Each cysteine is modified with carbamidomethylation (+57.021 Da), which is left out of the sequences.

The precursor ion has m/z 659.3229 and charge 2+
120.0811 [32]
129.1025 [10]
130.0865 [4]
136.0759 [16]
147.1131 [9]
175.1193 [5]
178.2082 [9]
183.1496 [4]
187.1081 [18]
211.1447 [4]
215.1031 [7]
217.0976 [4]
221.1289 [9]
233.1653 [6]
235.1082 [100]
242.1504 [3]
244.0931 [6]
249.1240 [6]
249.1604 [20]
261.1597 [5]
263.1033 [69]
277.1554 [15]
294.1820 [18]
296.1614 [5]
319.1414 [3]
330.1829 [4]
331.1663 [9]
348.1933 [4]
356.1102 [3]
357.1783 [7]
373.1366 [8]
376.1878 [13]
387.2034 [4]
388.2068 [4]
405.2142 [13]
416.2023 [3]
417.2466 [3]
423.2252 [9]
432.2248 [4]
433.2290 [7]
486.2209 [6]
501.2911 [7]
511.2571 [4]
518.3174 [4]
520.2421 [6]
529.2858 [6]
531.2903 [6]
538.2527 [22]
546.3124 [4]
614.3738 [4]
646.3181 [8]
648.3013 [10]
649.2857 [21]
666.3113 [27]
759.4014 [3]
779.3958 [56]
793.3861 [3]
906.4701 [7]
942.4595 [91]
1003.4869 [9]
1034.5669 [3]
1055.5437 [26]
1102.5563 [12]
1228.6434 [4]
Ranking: {"N[Deamidated]FIYLQDEFK": "99%"}
Modified residues: deamidation on N1 | Calculated mass: 1316.6289 Da | Explained intensity: 73% | Precursor neutral mass: 1316.631 Da | Order not shown by the fragments: N1-F2
Fragment assignments: 120.08 (immonium F), 129.10 (y1-H2O), 130.09 (y1-NH3), 136.08 (immonium Y), 147.11 (y1), 233.17 (internal FI-CO), 235.11 (a2), 242.15 (internal LQ), 244.09 (internal QD), 261.16 (internal FI), 263.10 (b2), 277.16 (y2-NH3), 294.18 (y2), 348.19 (a3), 357.18 (internal LQD), 373.14 (internal QDE), 376.19 (b3), 405.21 (y3-H2O), 423.23 (y3), 486.22 (internal LQDE), 520.24 (y4-H2O), 538.25 (y4), 648.30 (y5-H2O), 649.29 (y5-NH3), 666.31 (y5), 779.40 (y6), 942.46 (y7), 1055.54 (y8)

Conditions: Origin (species): Borreliella burgdorferi. The sample: run type: fraction series; strain: B31-5A4; extract: total proteome, high pH reversed-phase fractionation; fraction: fraction 13.